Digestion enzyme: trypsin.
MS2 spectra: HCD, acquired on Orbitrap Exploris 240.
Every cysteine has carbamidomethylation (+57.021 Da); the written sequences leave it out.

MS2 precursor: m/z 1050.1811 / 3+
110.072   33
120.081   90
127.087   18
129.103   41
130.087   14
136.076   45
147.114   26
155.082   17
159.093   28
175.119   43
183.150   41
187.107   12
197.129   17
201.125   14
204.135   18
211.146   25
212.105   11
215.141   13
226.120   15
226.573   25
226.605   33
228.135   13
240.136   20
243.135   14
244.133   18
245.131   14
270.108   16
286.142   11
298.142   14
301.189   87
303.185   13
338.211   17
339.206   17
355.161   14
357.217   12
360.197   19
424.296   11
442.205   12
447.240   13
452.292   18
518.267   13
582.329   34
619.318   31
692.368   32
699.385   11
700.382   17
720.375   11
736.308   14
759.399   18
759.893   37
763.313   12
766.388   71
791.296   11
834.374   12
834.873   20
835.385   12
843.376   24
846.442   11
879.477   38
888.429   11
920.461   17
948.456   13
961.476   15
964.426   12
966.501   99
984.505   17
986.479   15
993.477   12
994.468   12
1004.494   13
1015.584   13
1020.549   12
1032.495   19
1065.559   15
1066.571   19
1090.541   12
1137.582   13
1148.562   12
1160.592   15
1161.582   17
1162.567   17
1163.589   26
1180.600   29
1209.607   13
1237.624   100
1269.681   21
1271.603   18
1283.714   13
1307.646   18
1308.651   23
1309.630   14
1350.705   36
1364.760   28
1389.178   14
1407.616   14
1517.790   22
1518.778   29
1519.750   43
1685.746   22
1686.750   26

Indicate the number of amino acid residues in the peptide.
It contains 29 residues.

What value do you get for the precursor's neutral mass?
3147.521 Da, the result of (m/z minus 1.00728) times 3.

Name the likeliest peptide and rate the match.
AATESFTDYREDIGEILGDVSIFTASGQR
Certainty: 0.99

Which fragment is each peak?
175.12 y1; 360.20 y3; 518.27 y5; 619.32 y6; 766.39 y7; 879.48 y8; 966.50 y9; 1065.56 y10; 1180.60 y11; 1237.62 y12; 1350.71 y13; 1163.59 y21^2; 1271.60 y23^2; 244.13 b3; 1685.75 b15; 843.38 b15^2; 1162.57 y11-H2O; 226.12 b3-H2O; 355.16 b4-H2O; 834.37 b15-H2O^2; 286.14 internal-DIG; 120.08 F immonium; 136.08 Y immonium; 834.87 b15-H2O^2+i; 1686.75 b15+i

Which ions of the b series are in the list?
b3 and b15.

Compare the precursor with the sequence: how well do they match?
The expected m/z is 1050.1738, making the error +6.9 ppm.

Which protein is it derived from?
LRR-like protein (F6H11.60, O49534), residues 68 to 96 (shared; other genes: 5).